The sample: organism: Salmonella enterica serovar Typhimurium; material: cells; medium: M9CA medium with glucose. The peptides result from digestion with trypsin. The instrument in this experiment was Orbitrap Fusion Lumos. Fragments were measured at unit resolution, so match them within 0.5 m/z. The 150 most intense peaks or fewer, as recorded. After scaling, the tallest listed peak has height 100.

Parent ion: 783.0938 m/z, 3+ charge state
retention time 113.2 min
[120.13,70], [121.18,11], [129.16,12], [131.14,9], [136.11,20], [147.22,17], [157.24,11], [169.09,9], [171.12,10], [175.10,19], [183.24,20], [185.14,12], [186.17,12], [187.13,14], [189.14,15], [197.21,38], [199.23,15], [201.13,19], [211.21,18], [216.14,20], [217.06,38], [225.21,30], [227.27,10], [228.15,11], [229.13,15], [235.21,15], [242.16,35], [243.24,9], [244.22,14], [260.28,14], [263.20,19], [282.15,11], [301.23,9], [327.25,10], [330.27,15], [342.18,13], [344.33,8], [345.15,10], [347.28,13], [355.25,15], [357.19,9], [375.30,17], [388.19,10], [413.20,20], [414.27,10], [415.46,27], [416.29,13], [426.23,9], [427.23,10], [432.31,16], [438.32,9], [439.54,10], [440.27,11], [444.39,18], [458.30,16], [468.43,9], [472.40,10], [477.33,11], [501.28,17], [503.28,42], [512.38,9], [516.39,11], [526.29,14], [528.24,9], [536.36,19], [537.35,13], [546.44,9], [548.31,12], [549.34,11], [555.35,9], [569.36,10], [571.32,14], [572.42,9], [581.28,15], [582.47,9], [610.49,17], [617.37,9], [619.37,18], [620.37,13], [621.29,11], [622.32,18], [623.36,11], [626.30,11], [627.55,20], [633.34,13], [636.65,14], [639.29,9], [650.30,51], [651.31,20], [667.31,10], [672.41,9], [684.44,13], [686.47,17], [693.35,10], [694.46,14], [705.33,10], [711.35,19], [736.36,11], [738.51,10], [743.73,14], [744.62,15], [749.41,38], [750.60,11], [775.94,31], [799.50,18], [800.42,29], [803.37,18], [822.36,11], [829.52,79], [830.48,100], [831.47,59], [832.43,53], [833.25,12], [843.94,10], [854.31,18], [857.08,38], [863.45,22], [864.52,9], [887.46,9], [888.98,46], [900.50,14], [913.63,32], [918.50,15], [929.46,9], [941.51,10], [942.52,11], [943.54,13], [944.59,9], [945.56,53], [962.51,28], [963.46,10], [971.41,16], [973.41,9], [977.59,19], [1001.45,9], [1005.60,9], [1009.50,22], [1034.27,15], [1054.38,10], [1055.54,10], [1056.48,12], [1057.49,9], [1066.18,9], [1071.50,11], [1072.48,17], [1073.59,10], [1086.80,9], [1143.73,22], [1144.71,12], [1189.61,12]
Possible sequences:
  SELQLLLEFLRPGDTLM[Oxidation]VTR, probability 0.99
Chemical formula: C104H175N27O32S; Precursor error: -0.9 ppm; Intensity explained: 20%; Backbone bonds with an ion: 14 of 19; Measured neutral mass: 2346.260 Da; Stretches of unproven order: S1-E2, E8-L10, P12-G13, V18-T19
Fragment assignments: F immonium = 120.13, y16^2 = 945.56, y15^2 = 888.98, y9^2 = 503.28, b2 = 217.06, b13^2 = 749.41, b15^2 = 857.08, b16^2 = 913.63, y13^2 = 775.94, y1 = 175.10, y3 = 375.30, b4 = 458.30, b3 = 330.27, y10^2 = 581.28, b5 = 571.32, b6 = 684.44, y6 = 736.36, y18^2 = 1066.18, y9 = 1005.60